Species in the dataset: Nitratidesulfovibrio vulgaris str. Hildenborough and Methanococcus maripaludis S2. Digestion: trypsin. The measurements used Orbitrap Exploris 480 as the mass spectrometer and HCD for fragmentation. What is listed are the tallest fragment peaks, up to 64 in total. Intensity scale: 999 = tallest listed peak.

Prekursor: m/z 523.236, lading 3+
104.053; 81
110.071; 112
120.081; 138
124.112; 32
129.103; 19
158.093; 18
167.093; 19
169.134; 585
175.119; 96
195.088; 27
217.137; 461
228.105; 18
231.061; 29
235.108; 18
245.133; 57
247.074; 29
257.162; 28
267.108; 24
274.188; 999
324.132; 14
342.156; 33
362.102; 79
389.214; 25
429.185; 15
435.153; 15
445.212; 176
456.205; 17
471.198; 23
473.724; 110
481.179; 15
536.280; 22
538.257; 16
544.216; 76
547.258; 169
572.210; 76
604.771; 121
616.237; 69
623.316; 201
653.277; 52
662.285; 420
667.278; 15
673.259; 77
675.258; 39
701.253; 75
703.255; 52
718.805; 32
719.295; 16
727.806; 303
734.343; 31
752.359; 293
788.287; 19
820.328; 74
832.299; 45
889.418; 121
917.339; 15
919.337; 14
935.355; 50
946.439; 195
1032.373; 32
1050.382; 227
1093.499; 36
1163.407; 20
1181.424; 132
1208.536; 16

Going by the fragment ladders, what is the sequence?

In neutral form, the 3+ precursor at m/z 523.236 has a mass of 1566.686 Da.

For the y series, read from the C-terminus and start from water plus a proton (19.018):
y1 175.119: +156.101 = R
y2 274.188: +99.069 = V
y3 389.214: +115.026 = D
y4 536.280: +147.066 = F
y5 623.316: +87.036 = S
y6 752.359: +129.043 = E
y7 889.418: +137.059 = H
y8 946.439: +57.021 = G
y9 1093.499: +147.060 = F
y10 1208.536: +115.037 = D
Spacing between the final y ion and MH+: 359.16 = an unread stretch

Together the steps give [gap 359.16]DFGHESFDVR, with each open stretch written as its mass.

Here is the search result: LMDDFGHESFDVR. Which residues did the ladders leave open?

359.16 = LMD (calculated 359.151)
The peptide's calculated mass is 1566.677 Da.

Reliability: 99%
Explained peaks: 175.119 (y1) | 274.188 (y2) | 389.214 (y3) | 536.280 (y4) | 623.316 (y5) | 752.359 (y6) | 889.418 (y7) | 445.212 (y7^2) | 946.439 (y8) | 473.724 (y8^2) | 1093.499 (y9) | 547.258 (y9^2) | 1208.536 (y10) | 604.771 (y10^2) | 662.285 (y11^2) | 727.806 (y12^2) | 245.133 (b2) | 158.093 (y1-NH3) | 257.162 (y2-NH3) | 734.343 (y6-H2O) | 538.257 (y9-H2O^2) | 653.277 (y11-H2O^2) | 718.805 (y12-H2O^2) | 719.295 (y12-NH3^2) | 217.137 (a2) | 167.093 (GH-CO internal) | 195.088 (GH internal) | 231.061 (DD internal) | 235.108 (SF internal) | 247.074 (MD internal) | 267.108 (HE internal) | 324.132 (GHE internal) | 342.156 (FGH internal) | 362.102 (MDD internal) | 435.153 (DDFG internal) | 471.198 (FGHE internal) | 104.053 (imm(M)) | 110.071 (imm(H)) | 120.081 (imm(F))